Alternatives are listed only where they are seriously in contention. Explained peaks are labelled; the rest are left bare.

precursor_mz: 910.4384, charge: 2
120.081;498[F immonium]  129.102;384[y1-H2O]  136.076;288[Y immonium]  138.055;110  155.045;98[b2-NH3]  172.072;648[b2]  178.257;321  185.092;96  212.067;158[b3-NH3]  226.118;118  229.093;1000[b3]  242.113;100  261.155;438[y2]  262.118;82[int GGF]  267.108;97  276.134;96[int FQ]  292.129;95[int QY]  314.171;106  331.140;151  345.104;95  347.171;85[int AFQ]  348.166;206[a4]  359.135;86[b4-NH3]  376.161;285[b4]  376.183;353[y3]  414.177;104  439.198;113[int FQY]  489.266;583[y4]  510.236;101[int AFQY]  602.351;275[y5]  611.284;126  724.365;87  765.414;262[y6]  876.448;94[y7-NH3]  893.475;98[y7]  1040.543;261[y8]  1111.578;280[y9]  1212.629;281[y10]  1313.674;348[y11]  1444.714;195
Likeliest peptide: NGGFMTTAFQYIIDNK (99%)
Molecular formula: C82H122N20O25S; Precursor error: +0.6 ppm; Matched intensity: 81%; Backbone bonds with an ion: 13 of 15; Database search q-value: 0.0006

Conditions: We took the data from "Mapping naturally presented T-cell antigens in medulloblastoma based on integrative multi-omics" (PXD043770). Sample species: Homo sapiens. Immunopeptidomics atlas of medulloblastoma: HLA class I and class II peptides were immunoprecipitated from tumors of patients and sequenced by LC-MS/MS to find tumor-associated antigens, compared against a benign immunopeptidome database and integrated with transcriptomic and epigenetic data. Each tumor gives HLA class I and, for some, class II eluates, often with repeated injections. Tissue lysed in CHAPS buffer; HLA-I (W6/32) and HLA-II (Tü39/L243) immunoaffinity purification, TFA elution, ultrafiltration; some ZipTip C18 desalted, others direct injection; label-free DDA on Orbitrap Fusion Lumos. Sample conditions: material: brain tumor tissue; clinical group: medulloblastoma; extract: HLA class II immunoprecipitation (Tü39 and L243). Digestion enzyme: none used. These are HCD spectra acquired on Orbitrap Fusion Lumos.